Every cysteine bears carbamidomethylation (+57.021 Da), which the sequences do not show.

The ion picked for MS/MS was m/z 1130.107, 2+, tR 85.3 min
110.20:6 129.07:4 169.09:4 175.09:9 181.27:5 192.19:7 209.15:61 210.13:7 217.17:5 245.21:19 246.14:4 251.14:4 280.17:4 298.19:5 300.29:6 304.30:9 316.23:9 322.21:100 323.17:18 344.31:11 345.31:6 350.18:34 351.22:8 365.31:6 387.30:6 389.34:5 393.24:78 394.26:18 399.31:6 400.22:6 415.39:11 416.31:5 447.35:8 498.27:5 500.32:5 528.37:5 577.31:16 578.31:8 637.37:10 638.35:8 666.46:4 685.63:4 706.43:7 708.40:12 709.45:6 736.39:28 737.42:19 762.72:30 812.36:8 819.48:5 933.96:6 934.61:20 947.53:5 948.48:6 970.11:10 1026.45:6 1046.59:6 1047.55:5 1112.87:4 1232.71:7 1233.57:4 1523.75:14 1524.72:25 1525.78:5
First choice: AHLAPFVPGHSVVQIEGMLTR (99%)
Modifications: none
Share of listed intensity explained: 58%
Bond coverage: 13 of 20
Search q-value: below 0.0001
Measured neutral mass: 2258.199 Da
Order not shown by the fragments: A1-H2, P5-F6, P8-H10, S11-V12, G17-M18, L19-T20
Explained peaks: imm H at 110.20, y1 at 175.09, a2 at 181.27, b2 at 209.15, b3-H2O at 304.30, b3 at 322.21, a4 at 365.31, y3 at 389.34, b4 at 393.24, b4 iso1 at 394.26, y5 at 577.31, y5 iso1 at 578.31, b6 at 637.37, y6 at 706.43, a7 at 708.40, b7 at 736.39, y14^2 at 762.72, y7 at 819.48, y17^2 at 933.96, y8 at 947.53, y9 at 1046.59, y9 iso1 at 1047.55, y11 at 1232.71, y11 iso1 at 1233.57, y14 at 1523.75

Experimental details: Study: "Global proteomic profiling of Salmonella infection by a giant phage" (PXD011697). Sample species: Salmonella phage SPN3US. Recorded for this sample: material: cells; medium: M9CA medium with glucose. The proteins underwent trypsin digestion. For these measurements the instrument was Orbitrap Fusion Lumos. Low-resolution MS/MS; allow 0.5 m/z on fragment masses.